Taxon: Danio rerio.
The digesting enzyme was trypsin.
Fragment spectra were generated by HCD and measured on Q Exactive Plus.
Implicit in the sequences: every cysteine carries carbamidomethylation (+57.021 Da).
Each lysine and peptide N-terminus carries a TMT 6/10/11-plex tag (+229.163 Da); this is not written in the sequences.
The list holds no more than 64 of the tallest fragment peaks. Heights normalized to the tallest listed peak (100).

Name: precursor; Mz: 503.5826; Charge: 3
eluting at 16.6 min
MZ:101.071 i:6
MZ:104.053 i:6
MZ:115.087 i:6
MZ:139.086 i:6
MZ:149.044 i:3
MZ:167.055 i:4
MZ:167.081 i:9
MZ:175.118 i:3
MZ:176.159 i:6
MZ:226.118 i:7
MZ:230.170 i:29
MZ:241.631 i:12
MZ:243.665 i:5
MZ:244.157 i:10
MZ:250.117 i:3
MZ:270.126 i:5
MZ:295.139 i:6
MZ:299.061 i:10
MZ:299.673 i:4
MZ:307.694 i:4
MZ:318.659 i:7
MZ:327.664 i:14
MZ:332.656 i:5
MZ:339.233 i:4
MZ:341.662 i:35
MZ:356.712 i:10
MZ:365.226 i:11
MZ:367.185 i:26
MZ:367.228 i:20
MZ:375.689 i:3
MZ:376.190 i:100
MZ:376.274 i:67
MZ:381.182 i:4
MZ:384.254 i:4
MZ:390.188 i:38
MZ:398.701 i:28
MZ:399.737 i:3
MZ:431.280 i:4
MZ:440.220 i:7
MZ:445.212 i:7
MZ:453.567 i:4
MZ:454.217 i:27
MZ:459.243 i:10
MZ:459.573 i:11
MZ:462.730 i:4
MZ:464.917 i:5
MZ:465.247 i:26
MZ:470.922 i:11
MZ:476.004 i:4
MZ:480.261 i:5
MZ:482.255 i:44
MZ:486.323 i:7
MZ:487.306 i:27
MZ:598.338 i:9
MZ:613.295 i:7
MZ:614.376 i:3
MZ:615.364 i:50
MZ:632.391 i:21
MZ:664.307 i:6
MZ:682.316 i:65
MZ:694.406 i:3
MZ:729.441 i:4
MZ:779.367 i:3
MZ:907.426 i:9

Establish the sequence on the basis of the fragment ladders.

From precursor m/z 503.5826 and charge 3+, the neutral mass comes to 1507.726 Da.

y series, read from the C-terminus, beginning at water plus a proton (19.018):
y1 376.274: +357.256 = K(+229.16)
y3 632.391: +256.117 = possibly Q + Q
y4 729.441: +97.050 = P
Gap between the last y ion and the whole peptide (MH+): 779.29 = a stretch of undetermined residues

b-ion ladder, read starting at the N-terminus, from a single proton (1.007):
b1 367.228: +366.221 = H with the terminal +229.16
b2 482.255: +115.027 = D
b3 613.295: +131.040 = M

b 613.295 plus y 729.441 differs from the neutral mass plus two protons by 167.00 = S(+79.97)

What the steps support is HDMS(ph)P[gap 256.117]K; they leave the rest open.

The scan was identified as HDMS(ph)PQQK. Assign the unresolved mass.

The gap of 256.117 is QQ, calculated 256.117.
The whole peptide comes to 1507.726 Da, against 1507.726 measured.

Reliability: 0.99
Assigned peaks: 101.071: Q immonium; 104.053: M immonium; 226.118: internal PQ; 230.170: whole tag; 241.631: b2++; 244.157: y2-NH3++; 339.233: a1; 341.662: b4-H3PO4++; 356.712: y4-NH3++; 365.226: y4++; 367.228: b1; 376.274: y1; 390.188: b5-H3PO4++; 399.737: y5-H3PO4++; 454.217: b6-H3PO4++; 470.922: precursor-H3PO4+++; 482.255: b2; 486.323: y2-H2O; 487.306: y2-NH3; 613.295: b3; 614.376: y3-H2O; 615.364: y3-NH3; 632.391: y3; 682.316: b4-H3PO4; 729.441: y4; 779.367: b5-H3PO4; 907.426: b6-H3PO4